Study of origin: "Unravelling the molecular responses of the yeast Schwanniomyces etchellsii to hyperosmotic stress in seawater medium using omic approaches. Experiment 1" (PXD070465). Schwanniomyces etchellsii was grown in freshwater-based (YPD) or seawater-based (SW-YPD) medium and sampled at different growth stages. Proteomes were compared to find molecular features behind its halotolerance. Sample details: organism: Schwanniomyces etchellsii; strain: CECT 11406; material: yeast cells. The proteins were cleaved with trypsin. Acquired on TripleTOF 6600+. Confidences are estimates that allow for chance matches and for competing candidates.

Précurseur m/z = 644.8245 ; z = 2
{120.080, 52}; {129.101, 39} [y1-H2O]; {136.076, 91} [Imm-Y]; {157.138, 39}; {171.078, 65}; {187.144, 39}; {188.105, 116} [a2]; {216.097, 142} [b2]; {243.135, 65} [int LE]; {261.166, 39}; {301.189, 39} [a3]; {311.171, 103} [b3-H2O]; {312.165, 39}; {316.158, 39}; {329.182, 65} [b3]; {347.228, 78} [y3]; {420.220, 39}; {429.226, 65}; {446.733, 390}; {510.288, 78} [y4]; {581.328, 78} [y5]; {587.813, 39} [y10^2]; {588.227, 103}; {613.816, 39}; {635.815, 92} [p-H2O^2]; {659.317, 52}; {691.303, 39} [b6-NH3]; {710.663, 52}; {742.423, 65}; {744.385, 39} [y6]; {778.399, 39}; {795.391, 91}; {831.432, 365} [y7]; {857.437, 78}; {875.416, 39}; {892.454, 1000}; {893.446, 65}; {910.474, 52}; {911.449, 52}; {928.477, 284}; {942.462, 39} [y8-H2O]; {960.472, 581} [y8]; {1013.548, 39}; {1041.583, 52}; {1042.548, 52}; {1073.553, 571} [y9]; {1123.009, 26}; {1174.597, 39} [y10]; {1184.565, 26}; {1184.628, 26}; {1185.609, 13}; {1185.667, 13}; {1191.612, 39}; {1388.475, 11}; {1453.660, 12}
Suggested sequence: NTLESYAYSLK
Confidence in the match: 99%
PTMs: none | Molecular formula: C58H89N13O20 | Theoretical neutral mass: 1287.6347 Da | Share of listed intensity explained: 46% | Bonds covered: 8 of 10 | Measured neutral mass: 1287.634 Da | Residues whose order the peaks leave open: S9-K11